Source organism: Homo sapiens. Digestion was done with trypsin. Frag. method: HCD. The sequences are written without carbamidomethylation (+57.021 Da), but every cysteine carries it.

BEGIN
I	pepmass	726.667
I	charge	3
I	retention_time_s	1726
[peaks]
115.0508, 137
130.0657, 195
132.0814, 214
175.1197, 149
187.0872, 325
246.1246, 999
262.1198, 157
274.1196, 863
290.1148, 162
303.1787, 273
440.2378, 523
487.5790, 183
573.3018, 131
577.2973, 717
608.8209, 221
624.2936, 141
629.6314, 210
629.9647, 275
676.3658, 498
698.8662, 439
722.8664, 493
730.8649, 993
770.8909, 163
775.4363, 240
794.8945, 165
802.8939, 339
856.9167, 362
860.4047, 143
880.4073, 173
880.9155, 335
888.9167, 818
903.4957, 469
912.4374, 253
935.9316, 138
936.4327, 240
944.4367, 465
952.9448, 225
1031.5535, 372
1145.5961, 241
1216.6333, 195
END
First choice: SWQGDGSPM[Oxidation]ANGAGAVVHHQR
Probability: 99%
Next best: -
Mods: oxidation on M9; Calculated mass: 2176.9821 Da; Protein: Epsin-3 (EPN3, Q9H201); Taxon: Homo sapiens; Neutral mass: 2176.979 Da
Peak annotations:
175.1197: y1
303.1787: y2
440.2378: y3
577.2973: y4
676.3658: y5
775.4363: y6
903.4957: y8
1031.5535: y10
1145.5961: y11
573.3018: y11^2
1216.6333: y12
608.8209: y12^2
730.8649: y14^2
802.8939: y16^2
860.4047: y17^2
888.9167: y18^2
952.9448: y19^2
274.1196: b2
698.8662: y14-CH4SO^2
770.8909: y16-CH4SO^2
856.9167: y18-CH4SO^2
880.4073: y18-NH3^2
944.4367: y19-NH3^2
246.1246: a2
880.9155: y18-NH3^2 iso1